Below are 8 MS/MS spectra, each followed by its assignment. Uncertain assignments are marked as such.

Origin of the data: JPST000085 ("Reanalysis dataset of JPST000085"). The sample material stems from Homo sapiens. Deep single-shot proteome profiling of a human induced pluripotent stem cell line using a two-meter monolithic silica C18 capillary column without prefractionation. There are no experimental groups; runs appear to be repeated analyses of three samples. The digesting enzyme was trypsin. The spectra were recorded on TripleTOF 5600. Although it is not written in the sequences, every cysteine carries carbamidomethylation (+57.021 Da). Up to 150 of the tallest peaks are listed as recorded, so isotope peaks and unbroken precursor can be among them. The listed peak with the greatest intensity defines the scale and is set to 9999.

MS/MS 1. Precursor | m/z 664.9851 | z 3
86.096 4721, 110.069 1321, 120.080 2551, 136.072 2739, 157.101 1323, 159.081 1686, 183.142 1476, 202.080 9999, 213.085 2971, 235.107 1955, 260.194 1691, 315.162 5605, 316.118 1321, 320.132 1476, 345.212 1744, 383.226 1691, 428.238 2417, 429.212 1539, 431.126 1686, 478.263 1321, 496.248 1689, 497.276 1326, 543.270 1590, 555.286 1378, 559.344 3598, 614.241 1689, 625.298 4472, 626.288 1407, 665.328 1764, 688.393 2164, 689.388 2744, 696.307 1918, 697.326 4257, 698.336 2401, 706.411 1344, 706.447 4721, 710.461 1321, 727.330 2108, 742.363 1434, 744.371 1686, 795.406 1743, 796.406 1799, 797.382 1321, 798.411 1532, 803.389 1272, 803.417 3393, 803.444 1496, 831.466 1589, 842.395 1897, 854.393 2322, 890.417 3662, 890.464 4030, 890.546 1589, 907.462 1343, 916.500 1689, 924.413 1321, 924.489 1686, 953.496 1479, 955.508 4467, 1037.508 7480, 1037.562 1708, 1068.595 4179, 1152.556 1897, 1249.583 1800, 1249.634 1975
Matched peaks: 260.194: y2 +IK, 559.344: y5 +ADI, 688.393: y6 +E, 803.417: y7 +D, 890.464: y8 +S, 1037.508: y9 +F, 1152.556: y10 +D, 1249.583: y11 +P, 625.298: y11(2+), 202.080: b2 +SN, 315.162: b3 +I, 497.276: b5-H2O, 727.330: b7-NH3, 86.096: L/I immonium, 120.080: F immonium
Candidates:
1) SNILSDNPDFSDEADIIK	secure
PTMs: none
Mass error: +0.5 ppm
Taxon: Homo sapiens
Precursor neutral mass: 1991.933 Da

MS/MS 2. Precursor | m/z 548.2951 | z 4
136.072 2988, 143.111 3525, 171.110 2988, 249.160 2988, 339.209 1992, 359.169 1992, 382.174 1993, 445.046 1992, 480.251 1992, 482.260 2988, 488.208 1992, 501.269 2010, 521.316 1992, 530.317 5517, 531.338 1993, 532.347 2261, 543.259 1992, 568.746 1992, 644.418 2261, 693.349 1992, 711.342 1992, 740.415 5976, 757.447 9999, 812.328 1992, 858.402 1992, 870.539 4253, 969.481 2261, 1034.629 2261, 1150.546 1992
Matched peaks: 757.447: y7, 870.539: y8 +I, 740.415: y13(2+), 171.110: b2 +AV, 482.260: b5-H2O, 693.349: b7-H2O, 359.169: int PNF
Candidates:
1) AVTLDPNFLDAYINLGNVLK	uncertain
Precursor neutral mass: 2189.151 Da

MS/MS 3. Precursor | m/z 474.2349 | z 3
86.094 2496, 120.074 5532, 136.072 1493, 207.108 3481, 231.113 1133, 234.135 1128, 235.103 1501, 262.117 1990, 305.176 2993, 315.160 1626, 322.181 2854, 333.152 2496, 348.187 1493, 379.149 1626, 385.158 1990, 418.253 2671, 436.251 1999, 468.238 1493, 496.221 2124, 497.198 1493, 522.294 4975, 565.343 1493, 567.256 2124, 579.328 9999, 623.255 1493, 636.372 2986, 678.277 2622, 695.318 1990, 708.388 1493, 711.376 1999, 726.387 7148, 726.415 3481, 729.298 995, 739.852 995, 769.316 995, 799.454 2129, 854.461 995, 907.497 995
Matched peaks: 522.294: y4, 579.328: y5 +G, 726.387: y6 +F, 854.461: y7 +Q, 496.221: b4, 567.256: b5 +A, 695.318: b6 +Q, 418.253: y3-NH3, 708.388: y6-H2O, 907.497: y8-H2O, 678.277: b6-NH3, 468.238: precursor-H2O(3+), 86.094: L/I immonium
Candidates:
1) SFFNAQFGSLFR	probable
PTMs: none
Mass error: -7.5 ppm
Taxon: Homo sapiens
Precursor neutral mass: 1419.683 Da

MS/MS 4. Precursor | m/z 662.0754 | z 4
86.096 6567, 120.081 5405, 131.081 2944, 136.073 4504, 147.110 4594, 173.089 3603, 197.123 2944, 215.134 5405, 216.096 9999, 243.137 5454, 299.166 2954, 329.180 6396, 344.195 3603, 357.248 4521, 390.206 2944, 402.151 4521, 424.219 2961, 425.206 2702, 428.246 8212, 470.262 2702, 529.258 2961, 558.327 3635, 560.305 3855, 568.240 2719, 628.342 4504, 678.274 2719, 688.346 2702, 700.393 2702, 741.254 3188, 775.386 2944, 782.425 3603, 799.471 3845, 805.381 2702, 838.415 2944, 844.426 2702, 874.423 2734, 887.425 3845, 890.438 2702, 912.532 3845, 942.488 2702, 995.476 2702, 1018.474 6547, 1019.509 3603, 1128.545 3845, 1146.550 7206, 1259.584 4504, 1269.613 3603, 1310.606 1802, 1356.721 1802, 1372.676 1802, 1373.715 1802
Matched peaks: 147.110: y1 +K, 775.386: y6, 1018.474: y8 +QD, 887.425: y15(2+), 216.096: b2 +SQ, 329.180: b3 +I, 428.246: b4 +V, 86.096: L/I immonium, 120.081: F immonium
Candidates:
1) SQIVMLEASAENILQQDFCHAIK	probable
PTMs: only the fixed ones
Mass error: -10.0 ppm
Taxon: Homo sapiens
Precursor neutral mass: 2644.272 Da

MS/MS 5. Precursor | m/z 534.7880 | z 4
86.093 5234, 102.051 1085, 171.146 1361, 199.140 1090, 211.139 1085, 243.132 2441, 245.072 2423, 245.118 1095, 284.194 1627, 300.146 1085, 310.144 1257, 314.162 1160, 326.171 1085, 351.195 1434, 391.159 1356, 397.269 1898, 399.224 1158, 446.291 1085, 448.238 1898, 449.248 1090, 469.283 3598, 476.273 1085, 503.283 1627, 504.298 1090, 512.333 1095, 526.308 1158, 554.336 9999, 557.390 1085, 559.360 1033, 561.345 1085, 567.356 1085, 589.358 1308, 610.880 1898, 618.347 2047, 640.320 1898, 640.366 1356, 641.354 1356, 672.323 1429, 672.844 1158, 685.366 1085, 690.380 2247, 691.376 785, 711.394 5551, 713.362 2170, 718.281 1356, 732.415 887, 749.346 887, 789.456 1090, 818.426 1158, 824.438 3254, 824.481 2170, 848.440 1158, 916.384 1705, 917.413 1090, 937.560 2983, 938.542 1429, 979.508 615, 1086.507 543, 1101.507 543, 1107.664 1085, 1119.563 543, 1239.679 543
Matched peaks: 711.394: y6, 824.481: y7 +L, 937.560: y8 +I, 469.283: y8(2+), 1107.664: y10 +GI, 554.336: y10(2+), 610.880: y11(2+) +L, 848.440: y15(2+), 1086.507: b10
Candidates:
1) VVIEACDELGIILAHTNLR	probable
PTMs: only the fixed ones
Mass error: -8.4 ppm
Taxon: Homo sapiens
Precursor neutral mass: 2135.123 Da

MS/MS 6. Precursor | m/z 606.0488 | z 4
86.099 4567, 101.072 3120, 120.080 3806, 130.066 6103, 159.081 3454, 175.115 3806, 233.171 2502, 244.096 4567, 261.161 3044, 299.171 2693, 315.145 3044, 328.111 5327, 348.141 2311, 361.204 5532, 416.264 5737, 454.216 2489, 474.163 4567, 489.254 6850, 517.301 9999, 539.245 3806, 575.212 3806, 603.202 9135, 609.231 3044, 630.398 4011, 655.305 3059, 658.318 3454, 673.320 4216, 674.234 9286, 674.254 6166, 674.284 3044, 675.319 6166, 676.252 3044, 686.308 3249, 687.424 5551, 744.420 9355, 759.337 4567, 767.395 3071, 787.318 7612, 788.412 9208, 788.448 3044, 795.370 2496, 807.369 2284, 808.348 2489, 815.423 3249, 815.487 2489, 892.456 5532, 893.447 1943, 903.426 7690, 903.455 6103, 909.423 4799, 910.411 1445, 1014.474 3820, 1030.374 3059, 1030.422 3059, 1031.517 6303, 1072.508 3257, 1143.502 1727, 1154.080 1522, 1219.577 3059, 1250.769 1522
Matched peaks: 416.264: y4, 630.398: y6 +LT, 687.424: y7 +G, 815.487: y9 +AG, 909.423: b8, 1072.508: b9 +Y, 1219.577: b10 +F, 658.318: b11-NH3(2+), 795.370: b14-NH3(2+), 86.099: L/I immonium, 120.080: F immonium
Candidates:
1) EKPDDPLNYFLGGCAGGLTLGAR	probable
PTMs: only the fixed ones
Mass error: -5.5 ppm
Taxon: Homo sapiens
Precursor neutral mass: 2420.166 Da

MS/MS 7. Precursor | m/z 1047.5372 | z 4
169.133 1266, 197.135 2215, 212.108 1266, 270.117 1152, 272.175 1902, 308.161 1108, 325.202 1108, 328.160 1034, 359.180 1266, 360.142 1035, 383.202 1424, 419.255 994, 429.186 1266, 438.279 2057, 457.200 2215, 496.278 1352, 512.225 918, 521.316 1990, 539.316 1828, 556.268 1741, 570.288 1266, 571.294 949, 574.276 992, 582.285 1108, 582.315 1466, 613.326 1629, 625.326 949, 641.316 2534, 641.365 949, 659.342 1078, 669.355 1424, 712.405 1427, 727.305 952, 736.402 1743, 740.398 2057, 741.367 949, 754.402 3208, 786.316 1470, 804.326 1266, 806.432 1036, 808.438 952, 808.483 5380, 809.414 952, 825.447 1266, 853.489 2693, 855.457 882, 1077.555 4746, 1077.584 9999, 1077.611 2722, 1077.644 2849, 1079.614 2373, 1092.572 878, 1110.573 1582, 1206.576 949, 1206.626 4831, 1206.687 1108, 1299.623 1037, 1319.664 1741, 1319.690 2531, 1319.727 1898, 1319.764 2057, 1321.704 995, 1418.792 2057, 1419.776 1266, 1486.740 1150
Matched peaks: 272.175: y2 +PR, 582.315: y4 +YF, 808.483: y6 +LL, 1077.584: y9 +PGD, 1206.626: y10 +E, 1319.727: y11 +L, 1418.792: y12 +V, 197.135: b2 +VP, 556.268: b5 +TEE, 669.355: b6 +L, 740.398: b7 +A, 853.489: b8 +L, 1486.740: b14, 1110.573: b11-H2O, 1321.704: b13-H2O, 169.133: a2, 360.142: int TEE, 438.279: int PVLQ, 457.200: int PTEE, 570.288: int PTEEL, 571.294: int PTEEL isotope
Candidates:
1) VPTEELALTSSPNFSQDDLGEPVLQTVLEPGDLLYFPR	probable
PTMs: none
Mass error: +4.8 ppm
Taxon: Homo sapiens
Precursor neutral mass: 4186.120 Da

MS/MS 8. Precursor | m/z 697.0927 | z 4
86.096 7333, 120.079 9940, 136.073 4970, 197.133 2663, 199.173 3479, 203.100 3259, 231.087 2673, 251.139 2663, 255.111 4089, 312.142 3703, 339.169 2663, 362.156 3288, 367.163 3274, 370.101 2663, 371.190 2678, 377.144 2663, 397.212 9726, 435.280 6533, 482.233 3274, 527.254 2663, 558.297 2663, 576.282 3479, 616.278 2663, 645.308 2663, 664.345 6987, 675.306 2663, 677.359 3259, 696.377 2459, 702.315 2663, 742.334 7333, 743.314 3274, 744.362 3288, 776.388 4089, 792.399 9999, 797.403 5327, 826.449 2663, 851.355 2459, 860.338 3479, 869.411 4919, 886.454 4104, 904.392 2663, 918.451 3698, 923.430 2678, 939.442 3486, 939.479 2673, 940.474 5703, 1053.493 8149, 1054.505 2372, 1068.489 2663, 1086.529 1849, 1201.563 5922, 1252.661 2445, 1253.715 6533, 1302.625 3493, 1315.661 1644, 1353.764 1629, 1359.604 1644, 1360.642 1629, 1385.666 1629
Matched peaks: 435.280: y3 +FLR, 664.345: y5 +ND, 792.399: y6 +Q, 939.479: y7 +F, 1201.563: y9 +FD, 1302.625: y10 +T, 1086.529: b10, 869.411: b8-NH3, 203.100: a2, 86.096: L/I immonium, 120.079: F immonium
Candidates:
1) TEIQQQSALSLLNGTFDFQNDFLR	probable
PTMs: none
Mass error: -10.8 ppm
Taxon: Homo sapiens
Precursor neutral mass: 2784.342 Da